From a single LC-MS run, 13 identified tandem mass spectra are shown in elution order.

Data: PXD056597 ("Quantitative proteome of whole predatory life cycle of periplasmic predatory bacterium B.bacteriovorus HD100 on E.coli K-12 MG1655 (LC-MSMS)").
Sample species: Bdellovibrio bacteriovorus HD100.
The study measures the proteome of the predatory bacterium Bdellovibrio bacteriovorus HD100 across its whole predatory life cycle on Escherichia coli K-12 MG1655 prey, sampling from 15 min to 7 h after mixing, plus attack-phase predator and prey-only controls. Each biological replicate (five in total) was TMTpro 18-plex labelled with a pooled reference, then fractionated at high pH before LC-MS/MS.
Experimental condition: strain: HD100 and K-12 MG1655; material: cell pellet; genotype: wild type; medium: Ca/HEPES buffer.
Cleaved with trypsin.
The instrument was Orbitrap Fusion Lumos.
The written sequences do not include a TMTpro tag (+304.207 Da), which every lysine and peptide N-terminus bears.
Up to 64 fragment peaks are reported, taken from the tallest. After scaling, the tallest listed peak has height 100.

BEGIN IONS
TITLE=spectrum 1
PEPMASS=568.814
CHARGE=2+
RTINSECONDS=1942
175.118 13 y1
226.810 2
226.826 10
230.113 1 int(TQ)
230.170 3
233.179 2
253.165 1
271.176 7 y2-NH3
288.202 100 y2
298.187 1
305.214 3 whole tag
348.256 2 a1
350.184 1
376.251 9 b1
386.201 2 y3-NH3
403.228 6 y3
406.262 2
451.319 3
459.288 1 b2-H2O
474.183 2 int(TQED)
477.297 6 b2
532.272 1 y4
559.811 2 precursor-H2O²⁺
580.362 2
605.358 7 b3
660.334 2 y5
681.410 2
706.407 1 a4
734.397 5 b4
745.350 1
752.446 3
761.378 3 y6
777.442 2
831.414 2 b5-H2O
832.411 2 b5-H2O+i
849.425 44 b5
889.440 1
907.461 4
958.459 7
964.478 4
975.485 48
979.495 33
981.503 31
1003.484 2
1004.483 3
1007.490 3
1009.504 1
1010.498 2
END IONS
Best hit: ATQEDLR, almost certain

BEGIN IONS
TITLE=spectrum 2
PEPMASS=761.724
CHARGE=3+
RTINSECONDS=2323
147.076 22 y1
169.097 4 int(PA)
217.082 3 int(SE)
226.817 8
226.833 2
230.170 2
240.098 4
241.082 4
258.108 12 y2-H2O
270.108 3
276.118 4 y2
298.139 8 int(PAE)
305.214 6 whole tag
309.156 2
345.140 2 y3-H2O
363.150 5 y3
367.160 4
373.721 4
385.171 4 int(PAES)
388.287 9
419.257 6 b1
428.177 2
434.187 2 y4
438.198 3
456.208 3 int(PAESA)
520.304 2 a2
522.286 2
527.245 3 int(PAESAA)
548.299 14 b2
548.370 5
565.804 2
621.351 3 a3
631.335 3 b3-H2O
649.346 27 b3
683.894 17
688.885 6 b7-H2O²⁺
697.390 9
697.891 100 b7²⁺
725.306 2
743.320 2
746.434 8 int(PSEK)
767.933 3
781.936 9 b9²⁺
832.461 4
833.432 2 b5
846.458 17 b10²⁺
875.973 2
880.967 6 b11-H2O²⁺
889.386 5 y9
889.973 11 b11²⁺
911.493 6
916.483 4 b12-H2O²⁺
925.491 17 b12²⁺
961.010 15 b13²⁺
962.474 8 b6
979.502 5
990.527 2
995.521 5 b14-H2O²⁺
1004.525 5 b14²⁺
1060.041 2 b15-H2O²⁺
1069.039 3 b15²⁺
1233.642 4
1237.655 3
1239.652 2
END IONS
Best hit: NETPSEKPAESAASEQ, almost certain

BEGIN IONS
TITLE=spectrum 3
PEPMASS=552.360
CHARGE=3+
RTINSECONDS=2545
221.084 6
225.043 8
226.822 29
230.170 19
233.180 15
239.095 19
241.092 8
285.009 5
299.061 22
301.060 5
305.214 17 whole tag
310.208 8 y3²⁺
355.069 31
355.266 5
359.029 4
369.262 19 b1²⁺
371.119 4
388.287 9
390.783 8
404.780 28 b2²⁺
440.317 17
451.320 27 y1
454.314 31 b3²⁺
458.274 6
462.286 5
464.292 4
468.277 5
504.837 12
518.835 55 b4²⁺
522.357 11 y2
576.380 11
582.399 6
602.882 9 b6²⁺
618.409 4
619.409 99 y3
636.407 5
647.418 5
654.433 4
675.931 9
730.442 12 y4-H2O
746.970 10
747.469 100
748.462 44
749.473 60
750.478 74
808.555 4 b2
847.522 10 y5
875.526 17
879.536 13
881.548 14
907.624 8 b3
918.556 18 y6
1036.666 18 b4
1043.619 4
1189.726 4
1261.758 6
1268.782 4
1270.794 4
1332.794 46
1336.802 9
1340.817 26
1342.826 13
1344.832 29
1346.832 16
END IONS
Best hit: KAVEPAK, almost certain

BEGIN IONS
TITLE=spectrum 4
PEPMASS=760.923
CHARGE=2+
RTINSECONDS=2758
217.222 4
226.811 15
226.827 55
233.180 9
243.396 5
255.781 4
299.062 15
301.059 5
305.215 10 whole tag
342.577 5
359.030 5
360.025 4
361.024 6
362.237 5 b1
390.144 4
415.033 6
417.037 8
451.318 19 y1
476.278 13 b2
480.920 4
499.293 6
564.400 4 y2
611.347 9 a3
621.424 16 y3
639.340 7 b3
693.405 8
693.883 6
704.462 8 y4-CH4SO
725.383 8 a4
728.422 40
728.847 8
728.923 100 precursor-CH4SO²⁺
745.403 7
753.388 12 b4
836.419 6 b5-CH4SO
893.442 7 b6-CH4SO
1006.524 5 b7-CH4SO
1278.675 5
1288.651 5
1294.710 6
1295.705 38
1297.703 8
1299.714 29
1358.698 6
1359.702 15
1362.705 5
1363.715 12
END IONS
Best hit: GNYNM(+15.99)GLK, highly likely

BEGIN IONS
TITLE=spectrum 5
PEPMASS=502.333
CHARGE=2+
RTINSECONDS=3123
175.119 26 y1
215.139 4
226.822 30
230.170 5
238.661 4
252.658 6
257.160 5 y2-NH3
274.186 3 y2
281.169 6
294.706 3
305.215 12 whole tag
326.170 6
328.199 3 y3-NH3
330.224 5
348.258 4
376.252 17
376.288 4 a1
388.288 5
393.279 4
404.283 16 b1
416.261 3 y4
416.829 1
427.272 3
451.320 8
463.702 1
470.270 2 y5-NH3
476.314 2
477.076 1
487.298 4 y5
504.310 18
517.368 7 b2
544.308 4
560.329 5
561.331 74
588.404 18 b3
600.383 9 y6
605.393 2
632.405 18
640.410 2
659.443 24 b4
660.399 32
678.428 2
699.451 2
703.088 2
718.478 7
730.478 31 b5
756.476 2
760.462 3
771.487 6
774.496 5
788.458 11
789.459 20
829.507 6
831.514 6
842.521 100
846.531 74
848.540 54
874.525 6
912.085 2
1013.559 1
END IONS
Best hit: VIAAAVR, highly likely

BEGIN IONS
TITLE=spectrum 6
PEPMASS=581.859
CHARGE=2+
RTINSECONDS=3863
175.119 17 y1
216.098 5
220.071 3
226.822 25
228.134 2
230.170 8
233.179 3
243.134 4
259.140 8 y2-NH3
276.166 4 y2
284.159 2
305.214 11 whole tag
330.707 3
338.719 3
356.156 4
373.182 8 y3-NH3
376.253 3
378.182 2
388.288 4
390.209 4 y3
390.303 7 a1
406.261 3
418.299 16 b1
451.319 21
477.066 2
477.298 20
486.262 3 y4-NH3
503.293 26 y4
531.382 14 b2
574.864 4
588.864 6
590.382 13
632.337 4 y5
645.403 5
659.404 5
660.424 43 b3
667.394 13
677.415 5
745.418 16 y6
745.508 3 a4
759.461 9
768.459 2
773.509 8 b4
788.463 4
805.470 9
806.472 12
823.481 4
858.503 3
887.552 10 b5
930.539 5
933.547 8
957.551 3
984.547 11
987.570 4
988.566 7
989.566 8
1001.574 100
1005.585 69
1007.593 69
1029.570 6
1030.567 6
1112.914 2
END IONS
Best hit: LLEINTR, almost certain
Apparently also in the isolation window: TALSQLGVSEK (3+), giving y1 = 451.319; b2 = 477.298; b3 = 590.382; y3 = 667.394; b4 = 677.415; b5 = 805.470; y5 = 823.481

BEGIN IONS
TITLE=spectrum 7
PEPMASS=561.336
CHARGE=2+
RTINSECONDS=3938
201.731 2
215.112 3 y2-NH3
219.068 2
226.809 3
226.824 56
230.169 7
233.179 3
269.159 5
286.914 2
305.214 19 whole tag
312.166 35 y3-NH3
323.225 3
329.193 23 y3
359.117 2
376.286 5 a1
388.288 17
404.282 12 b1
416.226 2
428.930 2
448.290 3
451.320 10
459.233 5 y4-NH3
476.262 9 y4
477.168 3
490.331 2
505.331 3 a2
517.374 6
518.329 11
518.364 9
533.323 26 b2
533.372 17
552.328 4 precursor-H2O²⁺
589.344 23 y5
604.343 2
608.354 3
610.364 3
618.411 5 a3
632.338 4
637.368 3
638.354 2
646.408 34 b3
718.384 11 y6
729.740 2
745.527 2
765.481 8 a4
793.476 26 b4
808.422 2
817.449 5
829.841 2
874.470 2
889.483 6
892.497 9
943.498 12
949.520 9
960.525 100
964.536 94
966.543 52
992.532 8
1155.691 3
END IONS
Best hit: VELFPGR, highly likely

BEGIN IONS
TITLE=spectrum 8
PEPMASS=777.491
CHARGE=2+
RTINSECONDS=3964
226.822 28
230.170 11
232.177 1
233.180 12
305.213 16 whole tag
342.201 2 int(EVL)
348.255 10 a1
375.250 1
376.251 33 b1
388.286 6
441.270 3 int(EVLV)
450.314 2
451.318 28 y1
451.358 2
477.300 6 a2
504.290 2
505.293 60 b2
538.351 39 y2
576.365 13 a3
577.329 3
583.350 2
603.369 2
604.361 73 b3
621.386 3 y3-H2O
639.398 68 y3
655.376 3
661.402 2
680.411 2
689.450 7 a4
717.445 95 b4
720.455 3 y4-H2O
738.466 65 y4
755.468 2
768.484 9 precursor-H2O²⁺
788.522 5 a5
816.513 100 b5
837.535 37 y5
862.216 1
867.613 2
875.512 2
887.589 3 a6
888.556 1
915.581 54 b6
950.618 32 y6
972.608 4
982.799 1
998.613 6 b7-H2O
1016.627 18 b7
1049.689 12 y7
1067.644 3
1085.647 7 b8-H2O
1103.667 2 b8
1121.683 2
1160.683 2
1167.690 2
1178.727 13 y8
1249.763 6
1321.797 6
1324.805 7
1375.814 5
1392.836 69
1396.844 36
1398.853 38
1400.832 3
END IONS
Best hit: AEVLVVTSK, almost certain

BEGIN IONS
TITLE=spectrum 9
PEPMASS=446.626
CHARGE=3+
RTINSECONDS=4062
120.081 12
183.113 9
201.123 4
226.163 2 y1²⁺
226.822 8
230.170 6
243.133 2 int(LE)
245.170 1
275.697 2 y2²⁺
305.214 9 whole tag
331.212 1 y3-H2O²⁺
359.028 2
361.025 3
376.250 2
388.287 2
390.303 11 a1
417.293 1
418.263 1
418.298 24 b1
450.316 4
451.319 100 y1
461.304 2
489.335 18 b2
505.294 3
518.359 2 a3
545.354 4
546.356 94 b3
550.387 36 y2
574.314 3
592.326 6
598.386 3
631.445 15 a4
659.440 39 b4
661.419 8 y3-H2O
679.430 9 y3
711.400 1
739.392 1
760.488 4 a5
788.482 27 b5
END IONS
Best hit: IAGLEVK, almost certain

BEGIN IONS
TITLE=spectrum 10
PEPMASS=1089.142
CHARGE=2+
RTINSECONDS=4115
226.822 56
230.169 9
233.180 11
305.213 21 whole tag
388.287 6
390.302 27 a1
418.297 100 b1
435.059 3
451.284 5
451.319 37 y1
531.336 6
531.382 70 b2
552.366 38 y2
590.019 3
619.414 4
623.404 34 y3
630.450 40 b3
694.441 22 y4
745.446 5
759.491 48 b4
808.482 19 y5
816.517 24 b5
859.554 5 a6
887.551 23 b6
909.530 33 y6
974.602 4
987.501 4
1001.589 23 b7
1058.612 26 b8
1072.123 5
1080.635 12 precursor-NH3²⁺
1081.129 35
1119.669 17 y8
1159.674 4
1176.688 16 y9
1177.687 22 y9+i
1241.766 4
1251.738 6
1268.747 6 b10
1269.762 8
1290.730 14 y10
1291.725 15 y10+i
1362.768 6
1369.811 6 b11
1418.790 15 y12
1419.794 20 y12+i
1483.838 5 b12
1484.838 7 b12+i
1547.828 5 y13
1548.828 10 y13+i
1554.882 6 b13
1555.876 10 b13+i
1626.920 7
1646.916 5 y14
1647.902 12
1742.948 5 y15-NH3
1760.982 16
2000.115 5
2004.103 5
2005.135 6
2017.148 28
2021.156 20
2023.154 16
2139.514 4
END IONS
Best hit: IIVEGANGPITNAATK, almost certain

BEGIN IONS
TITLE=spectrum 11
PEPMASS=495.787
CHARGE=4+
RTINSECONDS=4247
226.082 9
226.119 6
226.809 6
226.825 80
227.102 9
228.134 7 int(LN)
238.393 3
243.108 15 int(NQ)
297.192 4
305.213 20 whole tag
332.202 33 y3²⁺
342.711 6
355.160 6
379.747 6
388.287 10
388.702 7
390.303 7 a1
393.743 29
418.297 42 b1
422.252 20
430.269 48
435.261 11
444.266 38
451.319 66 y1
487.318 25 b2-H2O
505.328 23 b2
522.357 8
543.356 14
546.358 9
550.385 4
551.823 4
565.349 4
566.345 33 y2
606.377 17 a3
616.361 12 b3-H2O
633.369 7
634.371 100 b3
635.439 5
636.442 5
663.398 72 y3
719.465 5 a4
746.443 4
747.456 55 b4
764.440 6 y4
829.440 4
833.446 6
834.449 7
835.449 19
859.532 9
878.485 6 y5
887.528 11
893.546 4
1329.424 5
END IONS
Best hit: ISEILNQNTPDK, almost certain

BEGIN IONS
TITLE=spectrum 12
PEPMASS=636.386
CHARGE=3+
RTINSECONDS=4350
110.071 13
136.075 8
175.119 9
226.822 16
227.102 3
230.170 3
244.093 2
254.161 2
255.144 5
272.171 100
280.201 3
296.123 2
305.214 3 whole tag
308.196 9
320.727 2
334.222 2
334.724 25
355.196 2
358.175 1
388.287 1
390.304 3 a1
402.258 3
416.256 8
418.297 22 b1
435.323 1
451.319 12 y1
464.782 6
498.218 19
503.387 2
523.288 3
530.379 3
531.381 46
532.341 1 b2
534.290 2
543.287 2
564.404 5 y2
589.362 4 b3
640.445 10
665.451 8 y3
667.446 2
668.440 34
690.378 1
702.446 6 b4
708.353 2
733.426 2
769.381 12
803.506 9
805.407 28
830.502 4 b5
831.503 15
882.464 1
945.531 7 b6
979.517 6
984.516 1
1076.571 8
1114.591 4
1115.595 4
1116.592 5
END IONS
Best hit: INGLQDPTVTLK, highly likely
Apparently also in the isolation window: LLHYPPIPEGVDPR (3+), giving y1 = 175.119; y2 = 272.171; b2 = 531.381; y5 = 543.287; b3 = 668.440; y7 = 769.381; b4 = 831.503; y8 = 882.464; y9 = 979.517; y10 = 1076.571

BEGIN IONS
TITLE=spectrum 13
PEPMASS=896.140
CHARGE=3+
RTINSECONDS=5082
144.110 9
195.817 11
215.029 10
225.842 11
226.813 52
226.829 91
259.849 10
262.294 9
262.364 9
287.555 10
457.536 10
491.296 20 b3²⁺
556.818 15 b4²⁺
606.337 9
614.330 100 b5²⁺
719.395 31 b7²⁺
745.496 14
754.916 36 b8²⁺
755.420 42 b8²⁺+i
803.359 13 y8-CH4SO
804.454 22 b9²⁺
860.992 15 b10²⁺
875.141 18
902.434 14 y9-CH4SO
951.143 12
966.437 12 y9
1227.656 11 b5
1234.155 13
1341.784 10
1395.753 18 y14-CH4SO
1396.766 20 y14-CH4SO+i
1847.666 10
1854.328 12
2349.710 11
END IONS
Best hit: EKDMDPLAVLVSSANAM(+15.99)DR, highly likely